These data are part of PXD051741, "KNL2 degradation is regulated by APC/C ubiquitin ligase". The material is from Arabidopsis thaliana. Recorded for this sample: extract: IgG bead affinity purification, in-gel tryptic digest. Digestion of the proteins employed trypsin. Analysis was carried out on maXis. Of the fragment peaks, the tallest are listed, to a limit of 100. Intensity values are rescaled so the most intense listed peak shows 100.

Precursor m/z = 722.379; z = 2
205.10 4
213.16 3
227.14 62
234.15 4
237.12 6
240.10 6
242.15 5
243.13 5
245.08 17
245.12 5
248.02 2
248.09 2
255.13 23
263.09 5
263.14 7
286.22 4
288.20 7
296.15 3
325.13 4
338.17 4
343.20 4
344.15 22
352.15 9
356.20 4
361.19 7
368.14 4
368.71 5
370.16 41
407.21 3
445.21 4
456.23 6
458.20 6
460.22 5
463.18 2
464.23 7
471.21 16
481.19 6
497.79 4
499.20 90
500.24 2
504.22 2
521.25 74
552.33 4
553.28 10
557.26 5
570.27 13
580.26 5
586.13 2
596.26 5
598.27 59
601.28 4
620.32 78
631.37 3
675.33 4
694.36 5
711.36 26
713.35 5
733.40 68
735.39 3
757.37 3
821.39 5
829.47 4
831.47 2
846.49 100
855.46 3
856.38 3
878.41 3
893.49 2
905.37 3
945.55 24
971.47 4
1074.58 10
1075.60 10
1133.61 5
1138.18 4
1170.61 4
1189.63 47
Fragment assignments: 213.16 (int(VL)), 227.14 (a2), 237.12 (b2-H2O), 255.13 (b2), 344.15 (int(VDE)), 352.15 (b3-H2O), 370.16 (b3), 464.23 (y4), 471.21 (a4), 481.19 (b4-H2O), 499.20 (b4), 504.22 (y5-NH3), 521.25 (y5), 580.26 (b5-H2O), 598.27 (b5), 620.32 (y6), 711.36 (b6), 733.40 (y7), 829.47 (y8-NH3), 846.49 (y8), 945.55 (y9), 1189.63 (y11)
Sequence: [Delta:H(2)C(2)]-EVDEVLLVGGMTR (90%)
Calculated monoisotopic mass: 1442.7439 Da; Explained intensity: 75%; Cleavages seen: 8 of 12; Observed mass: 1442.743 Da; Order not fixed by the main ion series: E1-V2, G10-R13